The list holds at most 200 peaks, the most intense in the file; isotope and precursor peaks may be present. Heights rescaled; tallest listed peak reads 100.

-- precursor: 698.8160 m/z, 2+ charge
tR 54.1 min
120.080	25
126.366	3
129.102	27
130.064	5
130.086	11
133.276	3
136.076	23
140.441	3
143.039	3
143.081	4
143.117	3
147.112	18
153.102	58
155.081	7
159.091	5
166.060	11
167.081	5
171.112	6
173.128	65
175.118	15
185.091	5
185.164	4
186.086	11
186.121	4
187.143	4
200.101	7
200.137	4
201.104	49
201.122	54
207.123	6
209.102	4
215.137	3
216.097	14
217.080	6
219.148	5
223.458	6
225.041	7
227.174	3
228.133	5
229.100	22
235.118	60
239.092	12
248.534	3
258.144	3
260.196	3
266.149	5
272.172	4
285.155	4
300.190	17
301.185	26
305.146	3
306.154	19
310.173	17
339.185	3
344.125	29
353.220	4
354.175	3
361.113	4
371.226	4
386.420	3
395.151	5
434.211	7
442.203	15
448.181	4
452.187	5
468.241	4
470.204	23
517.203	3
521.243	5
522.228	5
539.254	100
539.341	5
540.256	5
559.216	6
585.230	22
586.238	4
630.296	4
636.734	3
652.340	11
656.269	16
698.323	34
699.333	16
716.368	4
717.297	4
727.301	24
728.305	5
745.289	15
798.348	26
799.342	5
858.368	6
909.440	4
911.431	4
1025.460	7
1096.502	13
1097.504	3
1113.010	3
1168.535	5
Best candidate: PMDSQWIPHAQS
Estimated confidence: near certain
Elemental formula: C61H89N17O19S
Precursor mass error: -4.8 ppm
Intensity explained: 28%
Cleavages seen: 7 of 11
Protein: Signal transducer and activator of transcription 5B (Stat5b, P42232)
Residues: 775-786
Taxon: Mus musculus
Peak identities:
159.09 → immonium W
201.10 → a2
216.10 → y2-H2O
217.08 → y2-NH3
229.10 → b2
305.15 → y3
306.15 → PHA internal
344.13 → b3
434.21 → PHAQ internal
442.20 → y4
517.20 → DSQW internal
521.24 → y5-H2O
522.23 → y5-NH3
539.25 → y5
540.26 → y5 M+1
559.22 → b5
652.34 → y6
717.30 → a6
745.29 → b6
858.37 → b7
1168.54 → y10

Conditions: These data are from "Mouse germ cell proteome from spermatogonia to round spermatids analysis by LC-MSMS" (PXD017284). Sample: Mus musculus. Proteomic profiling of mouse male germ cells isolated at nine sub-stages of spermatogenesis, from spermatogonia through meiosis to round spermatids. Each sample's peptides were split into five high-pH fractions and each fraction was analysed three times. The sample: material: male germ cells; fraction: fraction 2. Enzyme used for proteolysis: trypsin. Instrument: Q Exactive HF; fragmentation: HCD.